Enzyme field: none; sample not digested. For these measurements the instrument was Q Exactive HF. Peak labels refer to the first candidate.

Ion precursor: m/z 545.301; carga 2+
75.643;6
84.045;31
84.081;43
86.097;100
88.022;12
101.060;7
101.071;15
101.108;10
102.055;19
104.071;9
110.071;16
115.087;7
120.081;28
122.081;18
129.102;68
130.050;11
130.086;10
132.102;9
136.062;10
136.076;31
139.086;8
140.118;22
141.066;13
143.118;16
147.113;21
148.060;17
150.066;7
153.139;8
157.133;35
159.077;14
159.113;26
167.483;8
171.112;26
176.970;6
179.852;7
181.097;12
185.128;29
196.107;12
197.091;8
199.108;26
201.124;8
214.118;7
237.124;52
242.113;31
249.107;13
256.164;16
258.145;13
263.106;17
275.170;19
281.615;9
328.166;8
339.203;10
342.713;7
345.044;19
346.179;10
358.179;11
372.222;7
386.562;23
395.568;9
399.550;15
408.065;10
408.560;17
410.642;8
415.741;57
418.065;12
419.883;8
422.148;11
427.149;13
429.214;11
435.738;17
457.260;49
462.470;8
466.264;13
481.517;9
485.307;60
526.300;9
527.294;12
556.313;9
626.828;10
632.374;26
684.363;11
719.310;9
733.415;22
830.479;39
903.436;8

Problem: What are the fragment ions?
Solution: 147.113 y1; 275.170 y2; 485.307 y4; 632.374 y5; 733.415 y6; 830.479 y7; 415.741 y7++; 466.264 y8++; 159.077 b2; 129.102 y1-H2O; 130.086 y1-NH3; 258.145 y2-NH3; 457.260 y8-H2O++; 141.066 b2-H2O; 242.113 b3-H2O; 339.203 internal PIQ; 556.313 internal PTFPI; 84.045 imm(Q-NH3); 84.081 imm(K-NH3); 86.097 imm(L/I); 101.071 imm(Q); 101.108 imm(K); 120.081 imm(F)

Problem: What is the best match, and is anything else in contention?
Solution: GTTPTFPIQK
Match confidence: high